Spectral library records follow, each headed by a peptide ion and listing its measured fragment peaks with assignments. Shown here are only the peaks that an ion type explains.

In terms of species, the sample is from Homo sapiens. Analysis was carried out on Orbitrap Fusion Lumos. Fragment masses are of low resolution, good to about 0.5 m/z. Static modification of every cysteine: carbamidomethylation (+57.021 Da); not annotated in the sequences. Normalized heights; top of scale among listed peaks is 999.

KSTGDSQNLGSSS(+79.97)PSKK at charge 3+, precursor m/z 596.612
1. 129.06(642) "y(1)-H2O"
2. 147.06(148) "y(1)"
3. 409.85(302) "b(8)(2+)"
4. 459.30(420) "y(4)"
5. 466.24(155) "b(9)(2+)"
6. 485.75(209) "y(9)(2+) or b(10)-H2O(2+)"
7. 489.26(185) "b(5)"
8. 538.34(243) "b(11)(2+)"
9. 576.34(147) "b(6)"
10. 704.44(368) "b(7)"
11. 713.35(167) "y(6)"
12. 759.40(361) "y(8)-H3PO4"
13. 760.45(139) "y(8)-H3PO4 M+1"
14. 772.39(140) "b(16)-H3PO4(2+)"
15. 783.37(109) "y(7)-NH3"
16. 800.39(209) "y(7)"
17. 818.41(860) "b(8)"
18. 819.35(328) "b(8) M+1"
19. 821.65(133) "b(16)(2+) or y(16)-H2O(2+)"
20. 830.45(129) "y(16)(2+)"
21. 857.42(999) "y(8)"
22. 858.44(325) "y(8) M+1"
Est. probability: 0.90
Alternatives: KSTGDSQNLGSS(+79.97)SPSKK 0.05